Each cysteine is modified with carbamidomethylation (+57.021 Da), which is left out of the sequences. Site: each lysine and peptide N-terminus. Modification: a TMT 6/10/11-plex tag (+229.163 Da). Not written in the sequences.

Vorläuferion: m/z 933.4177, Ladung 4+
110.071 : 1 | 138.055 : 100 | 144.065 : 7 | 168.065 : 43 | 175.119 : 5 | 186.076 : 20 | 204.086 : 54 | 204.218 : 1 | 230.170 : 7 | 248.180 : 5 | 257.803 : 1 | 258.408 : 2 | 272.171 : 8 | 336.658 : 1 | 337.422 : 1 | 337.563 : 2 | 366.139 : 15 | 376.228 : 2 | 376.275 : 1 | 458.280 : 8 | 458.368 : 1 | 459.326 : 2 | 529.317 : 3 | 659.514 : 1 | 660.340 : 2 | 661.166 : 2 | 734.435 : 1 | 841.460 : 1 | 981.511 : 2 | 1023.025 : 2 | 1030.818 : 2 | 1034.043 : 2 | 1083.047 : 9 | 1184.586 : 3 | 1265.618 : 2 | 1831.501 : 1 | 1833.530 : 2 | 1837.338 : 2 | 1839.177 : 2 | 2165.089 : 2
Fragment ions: 175.12 -> y1; 458.28 -> b2; 529.32 -> b3; 841.46 -> b6; 138.06 -> oxonium HexNAc fragment; 144.07 -> oxonium HexNAc fragment; 168.07 -> oxonium HexNAc-2H2O; 186.08 -> oxonium HexNAc-H2O; 204.09 -> oxonium HexNAc; 366.14 -> oxonium HexHexNAc; 981.51 -> Y0 2+; 1083.05 -> Y1 2+; 1184.59 -> Y2 2+; 1265.62 -> Y3 2+; 2165.09 -> Y1; 230.17 -> cleaved tag
Proposed peptide: LDAPTNLQFVNETDR, glycosylated (about 1769 Da of glycan, composition uncertain)
Assignment confidence: fairly confident, 90%

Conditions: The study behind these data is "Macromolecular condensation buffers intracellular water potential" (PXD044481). Species sampled: Mus musculus. Experimental condition: material: primary lung fibroblasts; tmt channels: control, hypoosmotic, hyperosmotic, low temperature, high temperature (duplicates) mixed in one run. Proteins were proteolysed with trypsin. Instrument: Q Exactive (fragmentation by HCD).